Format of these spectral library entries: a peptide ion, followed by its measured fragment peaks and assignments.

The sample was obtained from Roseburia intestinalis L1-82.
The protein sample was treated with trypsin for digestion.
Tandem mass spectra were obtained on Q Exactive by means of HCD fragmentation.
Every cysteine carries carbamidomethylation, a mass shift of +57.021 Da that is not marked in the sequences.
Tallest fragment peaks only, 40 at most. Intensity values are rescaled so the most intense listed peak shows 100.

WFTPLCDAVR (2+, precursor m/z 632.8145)
92.137 <8>
102.055 <12>
110.072 <14>
120.081 <51> "immonium F"
129.102 <32>
130.065 <33>
130.086 <11>
132.081 <14>
136.076 <33>
143.118 <8>
147.113 <11>
159.092 <69> "immonium W"
170.060 <30>
173.128 <8>
175.119 <34> "y1"
183.149 <16>
201.123 <14>
215.139 <10>
234.127 <34>
244.112 <12>
249.160 <10>
261.139 <12>
289.133 <55>
306.160 <63> "a2"
317.128 <14>
334.155 <31> "b2"
345.224 <31> "y3"
346.155 <11>
374.151 <8>
415.713 <24> "y7++"
418.175 <10>
435.202 <14> "b3"
457.232 <11> "y8-H2O++"
615.293 <11>
620.282 <22> "y5"
733.366 <19> "y6"
830.418 <100> "y7"
887.441 <15>
931.466 <60> "y8"
1078.534 <19> "y9"
Confidence: secure

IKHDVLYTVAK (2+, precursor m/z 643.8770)
92.138 <4>
101.108 <3> "immonium K"
110.072 <31> "immonium H"
129.102 <100> "y1-H2O"
130.086 <13> "y1-NH3"
136.076 <10> "immonium Y"
147.113 <19> "y1"
187.144 <4>
200.140 <7> "y2-H2O"
201.123 <7> "y2-NH3"
213.160 <2> "int VL"
218.150 <21> "y2"
225.159 <1> "b2-NH3"
229.118 <2>
231.124 <12>
242.186 <10> "b2"
244.129 <4>
253.093 <14> "int HD"
317.218 <5> "y3"
332.192 <1>
352.162 <4> "int HDV"
357.213 <3>
361.234 <5> "b3-H2O"
418.265 <3> "y4"
465.245 <3> "int HDVL"
523.288 <33> "y9++"
581.329 <5> "y5"
587.336 <7> "y10++"
628.307 <3>
660.366 <3>
694.413 <5> "y6"
711.344 <3>
729.351 <3>
793.482 <6> "y7"
810.412 <3>
828.421 <3>
846.432 <8>
899.460 <2>
908.508 <10> "y8"
1045.567 <11> "y9"
Confidence: secure